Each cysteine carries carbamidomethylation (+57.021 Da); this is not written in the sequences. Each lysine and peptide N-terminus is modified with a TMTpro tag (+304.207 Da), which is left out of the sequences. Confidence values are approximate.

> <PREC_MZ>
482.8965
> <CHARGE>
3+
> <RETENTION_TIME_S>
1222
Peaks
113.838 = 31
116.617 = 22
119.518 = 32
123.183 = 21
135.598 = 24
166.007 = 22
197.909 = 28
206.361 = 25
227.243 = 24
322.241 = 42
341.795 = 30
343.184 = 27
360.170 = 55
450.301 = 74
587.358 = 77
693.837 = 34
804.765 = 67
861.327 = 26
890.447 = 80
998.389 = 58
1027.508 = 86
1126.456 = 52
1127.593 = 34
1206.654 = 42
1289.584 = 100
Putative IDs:
1) QHDMGHMMR, high
Calculated monoisotopic mass: 1445.6651 Da | Precursor mass error: +1.8 ppm | Share of listed intensity explained: 48% | Bonds covered: 6 of 8
What each peak is:
861.327 z7
998.389 z8
343.184 b3++
450.301 c1
587.358 c2
890.447 c5
1027.508 c6
1289.584 c8

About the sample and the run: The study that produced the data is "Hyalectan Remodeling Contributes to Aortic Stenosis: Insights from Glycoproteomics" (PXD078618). The sample was sourced from Homo sapiens. Glycoproteomic profiling of human aortic valve leaflets to study extracellular matrix and proteoglycan (hyalectan) remodeling in calcific aortic valve disease. Control valves from transplant donors were compared with noncalcified and calcified regions of diseased valves, multiplexed by TMTpro labelling with a pooled reference channel. Guanidine HCl extracts of valve leaflets; reduction, alkylation, trypsin/LysC digestion, C18 cleanup, TMTpro 16plex labelling, HILIC-Z glycopeptide enrichment into 16 fractions; nanoLC C18 on Orbitrap Ascend with HCD-alt-EThcD. Sample conditions: material: aortic valve leaflet; extract: guanidine HCl extract, glycopeptide enriched (HILIC-Z); multiplexed groups: control valve, noncalcified and calcified regions of diseased valve, pooled reference. The protein sample was treated with trypsin for digestion. Acquired on Orbitrap Ascend with EThcD.